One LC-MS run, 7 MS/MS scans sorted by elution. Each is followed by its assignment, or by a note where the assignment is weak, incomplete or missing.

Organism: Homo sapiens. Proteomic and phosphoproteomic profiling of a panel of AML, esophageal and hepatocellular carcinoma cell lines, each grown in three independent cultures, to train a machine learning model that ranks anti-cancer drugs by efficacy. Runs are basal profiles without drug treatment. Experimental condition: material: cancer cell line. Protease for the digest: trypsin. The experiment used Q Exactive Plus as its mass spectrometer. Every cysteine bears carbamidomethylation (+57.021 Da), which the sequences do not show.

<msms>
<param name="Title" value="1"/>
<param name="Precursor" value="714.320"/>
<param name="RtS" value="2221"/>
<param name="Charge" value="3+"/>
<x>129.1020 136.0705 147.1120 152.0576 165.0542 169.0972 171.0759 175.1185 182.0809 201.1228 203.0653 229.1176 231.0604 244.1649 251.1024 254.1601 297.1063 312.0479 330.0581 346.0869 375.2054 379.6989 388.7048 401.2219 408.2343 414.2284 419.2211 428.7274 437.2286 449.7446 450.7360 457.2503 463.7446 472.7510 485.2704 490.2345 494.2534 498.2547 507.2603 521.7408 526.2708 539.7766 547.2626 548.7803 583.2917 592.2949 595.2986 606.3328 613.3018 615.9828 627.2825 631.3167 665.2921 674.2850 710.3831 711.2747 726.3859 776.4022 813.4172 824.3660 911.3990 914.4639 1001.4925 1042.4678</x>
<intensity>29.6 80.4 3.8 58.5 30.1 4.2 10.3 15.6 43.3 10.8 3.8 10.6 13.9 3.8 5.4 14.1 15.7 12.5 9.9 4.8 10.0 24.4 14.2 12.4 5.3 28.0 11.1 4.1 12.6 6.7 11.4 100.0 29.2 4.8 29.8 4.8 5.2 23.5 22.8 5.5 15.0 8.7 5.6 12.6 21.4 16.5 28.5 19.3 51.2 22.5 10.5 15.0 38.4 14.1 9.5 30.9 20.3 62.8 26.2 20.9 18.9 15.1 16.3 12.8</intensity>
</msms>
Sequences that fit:
#1 RPPGPTTS(+79.97)PASTSLSS(+79.97)PGQR	75%
#2 RPPGPTT(+79.97)SPASTSLSS(+79.97)PGQR	20%
The site of the modification is ambiguous.
Peaks accounted for for the leading candidate: y1 at 175.1185, b2 at 254.1601, b8-H3PO4++ at 388.7048, b4 at 408.2343, b9-H3PO4++ at 437.2286, y4 at 457.2503, b10-H3PO4++ at 472.7510, b10++ at 521.7408, y5-H3PO4 at 526.2708, b6 at 606.3328, y6-H3PO4 at 613.3018, y6 at 711.2747, y7-H3PO4 at 726.3859, b8-H3PO4 at 776.4022, y8-H3PO4 at 813.4172, y7 at 824.3660, y8 at 911.3990, y9-H3PO4 at 914.4639, y10-H3PO4 at 1001.4925, b10 at 1042.4678

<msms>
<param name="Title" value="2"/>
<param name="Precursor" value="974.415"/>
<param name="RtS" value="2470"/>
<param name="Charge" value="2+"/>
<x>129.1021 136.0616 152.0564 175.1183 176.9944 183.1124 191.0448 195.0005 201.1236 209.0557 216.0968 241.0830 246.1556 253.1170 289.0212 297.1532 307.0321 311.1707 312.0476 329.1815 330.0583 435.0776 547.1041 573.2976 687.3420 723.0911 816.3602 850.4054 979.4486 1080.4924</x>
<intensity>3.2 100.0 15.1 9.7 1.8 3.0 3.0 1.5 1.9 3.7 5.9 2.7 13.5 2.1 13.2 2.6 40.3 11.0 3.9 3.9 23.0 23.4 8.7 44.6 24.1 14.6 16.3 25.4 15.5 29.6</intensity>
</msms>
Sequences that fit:
#1 ISQVS(+79.97)SGETEYNPTEAR	55%
#2 ISQVSS(+79.97)GETEYNPTEAR	45%
The site of the modification is ambiguous.
Peaks accounted for for the leading candidate: y1 at 175.1183, b2-H2O at 183.1124, b2 at 201.1236, y2 at 246.1556, b3-H2O at 311.1707, b3 at 329.1815, y5 at 573.2976, y6 at 687.3420, y7 at 850.4054, y8 at 979.4486, y9 at 1080.4924

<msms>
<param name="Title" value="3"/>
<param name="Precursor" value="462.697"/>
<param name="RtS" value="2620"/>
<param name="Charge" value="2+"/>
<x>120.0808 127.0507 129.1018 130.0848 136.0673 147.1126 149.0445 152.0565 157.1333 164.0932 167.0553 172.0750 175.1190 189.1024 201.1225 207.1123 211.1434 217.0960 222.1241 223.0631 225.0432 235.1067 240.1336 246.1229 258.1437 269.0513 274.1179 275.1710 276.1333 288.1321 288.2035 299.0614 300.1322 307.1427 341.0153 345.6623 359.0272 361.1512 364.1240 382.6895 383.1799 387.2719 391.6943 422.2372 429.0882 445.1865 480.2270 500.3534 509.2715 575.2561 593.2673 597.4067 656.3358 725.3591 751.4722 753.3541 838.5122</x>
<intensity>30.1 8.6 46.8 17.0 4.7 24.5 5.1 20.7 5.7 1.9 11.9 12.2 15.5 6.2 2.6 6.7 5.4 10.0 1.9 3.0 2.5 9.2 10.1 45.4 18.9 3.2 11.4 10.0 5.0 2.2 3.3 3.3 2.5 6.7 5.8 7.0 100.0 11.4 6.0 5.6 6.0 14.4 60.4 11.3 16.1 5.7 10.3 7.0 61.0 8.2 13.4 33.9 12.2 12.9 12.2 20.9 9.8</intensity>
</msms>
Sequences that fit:
#1 TS(+79.97)FSFQK	75%
#2 T(+79.97)SFSFQK	20%
The site of the modification is ambiguous.
Peaks accounted for for the leading candidate: imm F at 120.0808, y1-H2O at 129.1018, y1-NH3 at 130.0848, y1 at 147.1126, y2-NH3 at 258.1437, b2 at 269.0513, y2 at 275.1710, y3 at 422.2372, y4 at 509.2715, y5 at 656.3358, y6-H3PO4 at 725.3591

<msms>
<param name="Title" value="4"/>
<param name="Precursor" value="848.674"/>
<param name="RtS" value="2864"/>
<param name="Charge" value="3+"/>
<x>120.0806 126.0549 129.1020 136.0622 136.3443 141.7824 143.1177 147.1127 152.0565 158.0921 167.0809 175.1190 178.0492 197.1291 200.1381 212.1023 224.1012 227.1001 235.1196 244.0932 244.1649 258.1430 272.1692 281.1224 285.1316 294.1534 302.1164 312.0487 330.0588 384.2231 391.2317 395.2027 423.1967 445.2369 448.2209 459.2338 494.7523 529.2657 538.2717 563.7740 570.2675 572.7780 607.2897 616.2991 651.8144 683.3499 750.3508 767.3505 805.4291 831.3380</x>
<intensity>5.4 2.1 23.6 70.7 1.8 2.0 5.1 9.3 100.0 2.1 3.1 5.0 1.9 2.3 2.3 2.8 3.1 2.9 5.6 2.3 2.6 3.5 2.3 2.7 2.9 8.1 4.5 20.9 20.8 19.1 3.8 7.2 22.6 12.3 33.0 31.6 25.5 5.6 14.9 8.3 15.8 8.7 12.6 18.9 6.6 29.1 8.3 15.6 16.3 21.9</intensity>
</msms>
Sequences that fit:
#1 DGLHFLPHAS(+79.97)SSAQSPCGS(+79.97)PGM(+15.99)K	55%
#2 DGLHFLPHASS(+79.97)SAQSPCGS(+79.97)PGM(+15.99)K	25%
#3 DGLHFLPHAS(+79.97)SSAQS(+79.97)PCGSPGM(+15.99)K	10%
The site of the modification is ambiguous.
Peaks accounted for for the leading candidate: imm F at 120.0806, y1-H2O at 129.1020, y1 at 147.1127, b4++ at 212.1023, a3 at 258.1430, internal-PGM(+15.99) at 302.1164, y4-CH4SO at 384.2231, a4 at 395.2027, b4 at 423.1967, y4 at 448.2209, b8++ at 459.2338, b9++ at 494.7523, b10-H3PO4++ at 529.2657, b5 at 570.2675, b11-H3PO4++ at 572.7780, b12-H3PO4++ at 616.2991, b13-H3PO4++ at 651.8144, b6 at 683.3499

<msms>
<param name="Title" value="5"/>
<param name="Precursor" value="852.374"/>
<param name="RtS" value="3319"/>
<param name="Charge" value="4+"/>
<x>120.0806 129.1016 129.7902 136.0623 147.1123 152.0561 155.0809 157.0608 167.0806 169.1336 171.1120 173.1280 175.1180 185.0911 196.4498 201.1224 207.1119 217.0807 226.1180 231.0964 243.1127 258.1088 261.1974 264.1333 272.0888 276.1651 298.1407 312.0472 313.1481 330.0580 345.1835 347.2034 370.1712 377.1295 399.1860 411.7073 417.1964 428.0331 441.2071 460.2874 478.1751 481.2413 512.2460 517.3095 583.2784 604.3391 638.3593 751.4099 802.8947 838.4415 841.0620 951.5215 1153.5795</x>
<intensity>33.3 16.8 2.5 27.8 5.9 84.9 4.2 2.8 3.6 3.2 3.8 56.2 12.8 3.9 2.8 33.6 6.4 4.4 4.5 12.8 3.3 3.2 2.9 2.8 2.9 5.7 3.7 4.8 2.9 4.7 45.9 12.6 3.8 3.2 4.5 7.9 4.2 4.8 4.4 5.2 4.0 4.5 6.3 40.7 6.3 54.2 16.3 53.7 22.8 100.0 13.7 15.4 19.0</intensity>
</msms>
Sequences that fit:
#1 SLTDPSQES(+79.97)HTEAISDAETSSSDISFSGIATR	20%
#2 SLTDPS(+79.97)QESHTEAISDAETSSSDISFSGIATR	15%
#3 SLTDPSQESHTEAIS(+79.97)DAETSSSDISFSGIATR	15%
#4 SLTDPSQESHT(+79.97)EAISDAETSSSDISFSGIATR	15%
The site of the modification is ambiguous.
Peaks accounted for for the leading candidate: imm F at 120.0806, internal-PS-H2O at 167.0806, internal-GI at 171.1120, a2 at 173.1280, y1 at 175.1180, internal-PS at 185.0911, b2 at 201.1224, internal-TD at 217.0807, internal-TE at 231.0964, internal-QE at 258.1088, y2 at 276.1651, internal-PSQ at 313.1481, y3 at 347.2034, internal-SSSD at 377.1295, b4-H2O at 399.1860, b4 at 417.1964, y4 at 460.2874, y5 at 517.3095, y6 at 604.3391, y7 at 751.4099, y8 at 838.4415, y9 at 951.5215, y11 at 1153.5795

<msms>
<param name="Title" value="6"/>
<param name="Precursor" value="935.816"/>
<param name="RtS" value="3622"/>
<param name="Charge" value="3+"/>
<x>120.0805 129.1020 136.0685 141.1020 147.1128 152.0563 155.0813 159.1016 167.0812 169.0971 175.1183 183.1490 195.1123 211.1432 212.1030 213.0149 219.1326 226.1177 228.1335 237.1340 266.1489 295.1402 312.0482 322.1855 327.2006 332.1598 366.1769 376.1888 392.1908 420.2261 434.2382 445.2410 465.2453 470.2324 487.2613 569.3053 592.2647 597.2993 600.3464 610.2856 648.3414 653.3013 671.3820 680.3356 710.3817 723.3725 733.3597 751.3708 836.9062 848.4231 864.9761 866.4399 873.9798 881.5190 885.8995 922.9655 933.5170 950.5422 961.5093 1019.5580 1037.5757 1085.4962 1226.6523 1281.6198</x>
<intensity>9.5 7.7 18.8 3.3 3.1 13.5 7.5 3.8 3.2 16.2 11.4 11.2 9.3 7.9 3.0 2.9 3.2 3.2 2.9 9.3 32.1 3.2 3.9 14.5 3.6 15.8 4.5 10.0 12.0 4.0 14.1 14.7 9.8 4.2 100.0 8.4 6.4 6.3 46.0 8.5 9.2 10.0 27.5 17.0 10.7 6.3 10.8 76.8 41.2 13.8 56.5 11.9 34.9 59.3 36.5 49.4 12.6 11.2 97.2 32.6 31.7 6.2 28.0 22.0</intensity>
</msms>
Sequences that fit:
#1 HVEVSQAPLPPAPAYLSS(+79.97)PLALPSQR	80%
#2 HVEVSQAPLPPAPAYLS(+79.97)SPLALPSQR	15%
The site of the modification is ambiguous.
Peaks accounted for for the leading candidate: internal-AP-CO at 141.1020, internal-AP at 169.0971, y1 at 175.1183, internal-PL-CO at 183.1490, internal-PP at 195.1123, internal-PL at 211.1432, b2 at 237.1340, internal-PPA at 266.1489, b6-NH3++ at 332.1598, b3 at 366.1769, b7++ at 376.1888, internal-PPAPA at 434.2382, internal-PAYL at 445.2410, b4 at 465.2453, y4-NH3 at 470.2324, y4 at 487.2613, b11-H2O++ at 569.3053, internal-PPAPAY at 597.2993, y5 at 600.3464, y6 at 671.3820, b6 at 680.3356, a7 at 723.3725, b7-H2O at 733.3597, b7 at 751.3708, b8 at 848.4231, y17-H3PO4++ at 873.9798, y8 at 881.5190, y17++ at 922.9655, a9 at 933.5170, y9-H3PO4 at 950.5422, b9 at 961.5093, y10-H3PO4 at 1037.5757, b12 at 1226.6523

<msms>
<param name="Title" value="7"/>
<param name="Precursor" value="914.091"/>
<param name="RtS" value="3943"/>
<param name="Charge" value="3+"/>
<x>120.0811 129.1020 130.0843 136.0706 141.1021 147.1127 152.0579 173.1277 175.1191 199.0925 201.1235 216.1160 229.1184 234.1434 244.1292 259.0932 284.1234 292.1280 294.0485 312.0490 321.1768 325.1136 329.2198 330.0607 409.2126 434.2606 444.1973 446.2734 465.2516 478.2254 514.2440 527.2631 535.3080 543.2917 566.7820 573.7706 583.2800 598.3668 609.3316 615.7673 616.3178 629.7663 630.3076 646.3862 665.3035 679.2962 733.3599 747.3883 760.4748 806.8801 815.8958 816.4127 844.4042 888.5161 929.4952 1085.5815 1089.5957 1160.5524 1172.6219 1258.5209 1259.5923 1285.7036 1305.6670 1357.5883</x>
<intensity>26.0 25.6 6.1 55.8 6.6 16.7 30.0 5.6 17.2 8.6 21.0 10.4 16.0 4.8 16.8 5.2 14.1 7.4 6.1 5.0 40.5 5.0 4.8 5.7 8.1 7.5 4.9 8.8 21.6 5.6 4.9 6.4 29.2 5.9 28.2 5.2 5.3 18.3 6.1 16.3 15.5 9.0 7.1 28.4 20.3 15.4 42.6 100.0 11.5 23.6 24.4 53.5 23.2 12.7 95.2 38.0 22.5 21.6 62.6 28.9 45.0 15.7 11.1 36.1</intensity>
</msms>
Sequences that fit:
#1 IDYQGRPS(+79.97)GGFVISGVLS(+79.97)PDTISSK	99%
Chemical formula: C114H184N30O44P2
Share of listed intensity explained: 60%
Bond coverage: 11 of 24
Peaks accounted for: imm F at 120.0811, y1-H2O at 129.1020, y1-NH3 at 130.0843, y1 at 147.1127, a2 at 201.1235, b2 at 229.1184, y2 at 234.1434, internal-SGV at 244.1292, internal-YQ at 292.1280, y3 at 321.1768, y4 at 434.2606, y9-H3PO4++ at 465.2516, y9++ at 514.2440, y5 at 535.3080, y11-H3PO4++ at 543.2917, y11-H2O++ at 583.2800, b11++ at 629.7663, b12-H3PO4++ at 630.3076, b12++ at 679.2962, b6 at 733.3599, y7 at 747.3883, y8-H3PO4 at 816.4127, y9-H3PO4 at 929.4952, y11-H3PO4 at 1085.5815, b11-H3PO4 at 1160.5524, y12-H3PO4 at 1172.6219, b11 at 1258.5209, y13-H3PO4 at 1285.7036, b12 at 1357.5883